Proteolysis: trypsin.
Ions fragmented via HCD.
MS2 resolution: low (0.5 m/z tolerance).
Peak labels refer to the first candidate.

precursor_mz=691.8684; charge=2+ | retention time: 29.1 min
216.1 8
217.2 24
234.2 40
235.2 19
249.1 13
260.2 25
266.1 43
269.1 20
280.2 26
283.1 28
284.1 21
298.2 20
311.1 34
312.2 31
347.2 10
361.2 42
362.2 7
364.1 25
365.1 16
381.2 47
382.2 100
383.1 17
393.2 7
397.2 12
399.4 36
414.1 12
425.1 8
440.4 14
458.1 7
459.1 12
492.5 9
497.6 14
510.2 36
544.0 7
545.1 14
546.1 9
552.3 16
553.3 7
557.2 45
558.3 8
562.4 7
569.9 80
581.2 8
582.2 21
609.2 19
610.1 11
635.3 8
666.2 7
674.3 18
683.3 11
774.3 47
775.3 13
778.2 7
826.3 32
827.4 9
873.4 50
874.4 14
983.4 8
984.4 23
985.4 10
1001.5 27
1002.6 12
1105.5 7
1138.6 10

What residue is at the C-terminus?
That is lysine (K).

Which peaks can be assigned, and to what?
217.2	a2
260.2	y2
361.2	y3
362.2	y3 13C
364.1	b3-H2O
382.2	b3
383.1	b3 13C
510.2	b4
557.2	y5
558.3	y5 13C
562.4	b10++
569.9	y10++
581.2	a5
609.2	b5
635.3	y11++
666.2	b6
774.3	y7
775.3	y7 13C
826.3	b7
827.4	b7 13C
873.4	y8
874.4	y8 13C
983.4	y9-H2O
984.4	y9-NH3
985.4	y9-NH3 13C
1001.5	y9
1002.6	y9 13C
1105.5	b10-H2O
1138.6	y10

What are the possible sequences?
LMHQVGC(+57.02)PVTIK
Confidence: very strong, 99%